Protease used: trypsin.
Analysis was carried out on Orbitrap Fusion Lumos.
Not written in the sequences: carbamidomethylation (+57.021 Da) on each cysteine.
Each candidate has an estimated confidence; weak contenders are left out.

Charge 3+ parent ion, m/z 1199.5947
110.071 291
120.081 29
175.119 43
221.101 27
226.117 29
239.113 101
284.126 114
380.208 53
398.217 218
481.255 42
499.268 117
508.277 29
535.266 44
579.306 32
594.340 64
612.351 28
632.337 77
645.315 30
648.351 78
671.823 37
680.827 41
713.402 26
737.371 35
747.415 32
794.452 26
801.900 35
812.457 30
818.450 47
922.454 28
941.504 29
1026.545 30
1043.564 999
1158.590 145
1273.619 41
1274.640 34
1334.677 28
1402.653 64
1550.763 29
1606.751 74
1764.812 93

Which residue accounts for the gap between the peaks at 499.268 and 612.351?
The separation is 113.083, consistent with leucine or isoleucine (L/I) at residue mass 113.084.

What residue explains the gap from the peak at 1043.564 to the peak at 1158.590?
The gap equals 115.026 and corresponds to aspartate (D), which has a residue mass of 115.027.

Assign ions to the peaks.
y9 1043.564, immonium H 110.071, b3 398.217, y10 1158.590, b4 499.268, internal HT 239.113, y16 1764.812, y5 648.351, y14 1606.751, y12 1402.653, b5-H2O 594.340, b3-H2O 380.208, y7 818.450, y4 535.266, y1 175.119, b4-H2O 481.255, y11 1273.619, b15-H2O²⁺ 801.900, y6 747.415, b7 812.457, y9-NH3 1026.545, immonium F 120.081, b8 941.504, internal PQ 226.117, b5 612.351, internal HT-H2O 221.101, b7-H2O 794.452, b6 713.402

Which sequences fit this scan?
LFHTLTVEASTHPDALVGTGFEDDPQAVLQTMR
Assignment confidence: high, 99%

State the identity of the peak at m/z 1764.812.
m/z 1764.812: y16, the last 16 residues (GTGFEDDPQAVLQTMR), charge 1+.